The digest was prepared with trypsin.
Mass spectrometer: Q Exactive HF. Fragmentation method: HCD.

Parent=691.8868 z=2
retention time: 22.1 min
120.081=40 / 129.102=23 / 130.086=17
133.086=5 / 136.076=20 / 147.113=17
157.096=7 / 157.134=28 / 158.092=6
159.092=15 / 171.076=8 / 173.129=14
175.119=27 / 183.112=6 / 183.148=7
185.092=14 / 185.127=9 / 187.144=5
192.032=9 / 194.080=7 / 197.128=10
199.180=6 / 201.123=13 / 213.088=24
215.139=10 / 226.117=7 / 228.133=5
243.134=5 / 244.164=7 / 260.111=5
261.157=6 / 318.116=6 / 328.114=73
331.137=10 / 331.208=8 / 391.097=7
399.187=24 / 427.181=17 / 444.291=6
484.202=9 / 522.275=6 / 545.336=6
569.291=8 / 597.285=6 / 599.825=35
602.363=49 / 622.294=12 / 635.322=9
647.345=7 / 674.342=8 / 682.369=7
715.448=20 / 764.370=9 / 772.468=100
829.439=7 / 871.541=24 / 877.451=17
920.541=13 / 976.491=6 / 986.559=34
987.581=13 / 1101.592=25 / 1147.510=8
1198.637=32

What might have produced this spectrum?
* ALPDDVGLGTLGVR (confidence 99%)

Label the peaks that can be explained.
772.468 [y8+]; 328.114 [int PDD]; 602.363 [y6+]; 599.825 [y12++]; 986.559 [y10+]; 1198.637 [y12+]; 157.134 [a2+]; 175.119 [y1+]; 1101.592 [y11+]; 871.541 [y9+]; 213.088 [int PD]; 129.102 [int VG-CO]; 715.448 [y7+]; 427.181 [int PDDV]; 185.092 [int PD-CO]; 197.128 [int TL-H2O]; 215.139 [int TL]; 484.202 [int PDDVG]; 185.127 [b2+]; 331.208 [y3+]; 157.096 [int VG]; 158.092 [y1-NH3+]; 597.285 [int PDDVGL]; 545.336 [y5+]; 444.291 [y4+]; 187.144 [int TL-CO]; 228.133 [int GLG]

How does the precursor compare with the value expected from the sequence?
The calculated value is m/z 691.8855, and the resulting error is +1.8 ppm.

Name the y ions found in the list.
y1, y3, y4, y5, y6, y7, y8, y9, y10, y11 and y12.